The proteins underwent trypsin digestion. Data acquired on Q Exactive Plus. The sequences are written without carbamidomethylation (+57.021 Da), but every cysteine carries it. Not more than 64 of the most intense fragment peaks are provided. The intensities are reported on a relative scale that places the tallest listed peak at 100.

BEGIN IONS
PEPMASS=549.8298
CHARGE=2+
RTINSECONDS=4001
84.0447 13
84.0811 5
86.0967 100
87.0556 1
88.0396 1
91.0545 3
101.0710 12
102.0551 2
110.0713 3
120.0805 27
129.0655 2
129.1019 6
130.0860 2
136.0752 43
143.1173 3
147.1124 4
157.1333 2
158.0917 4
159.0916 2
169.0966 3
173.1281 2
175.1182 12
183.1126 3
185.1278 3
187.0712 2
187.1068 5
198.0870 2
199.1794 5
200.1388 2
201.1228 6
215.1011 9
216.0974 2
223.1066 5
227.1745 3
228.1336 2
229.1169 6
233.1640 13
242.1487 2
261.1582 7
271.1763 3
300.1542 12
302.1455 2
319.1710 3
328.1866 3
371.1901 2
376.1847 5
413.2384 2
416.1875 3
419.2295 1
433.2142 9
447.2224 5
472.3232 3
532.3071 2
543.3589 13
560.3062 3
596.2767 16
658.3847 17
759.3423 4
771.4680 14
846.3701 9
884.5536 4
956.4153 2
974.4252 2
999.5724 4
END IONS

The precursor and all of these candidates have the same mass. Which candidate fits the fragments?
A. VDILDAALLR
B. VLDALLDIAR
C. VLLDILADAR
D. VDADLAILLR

Final answer: A, VDILDAALLR.

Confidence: 0.99
Ions assigned: {"Imm-L/I": 86.0967, "Imm-D": 88.0396, "y1-NH3": 158.0917, "y1": 175.1182, "a2": 187.1068, "b2": 215.1011, "y2-NH3": 271.1763, "internal LDA": 300.1542, "b3": 328.1866, "internal LDAA": 371.1901, "internal ILDA": 413.2384, "y4": 472.3232, "y5": 543.3589, "y6": 658.3847, "y7": 771.4680, "y8": 884.5536, "y9": 999.5724}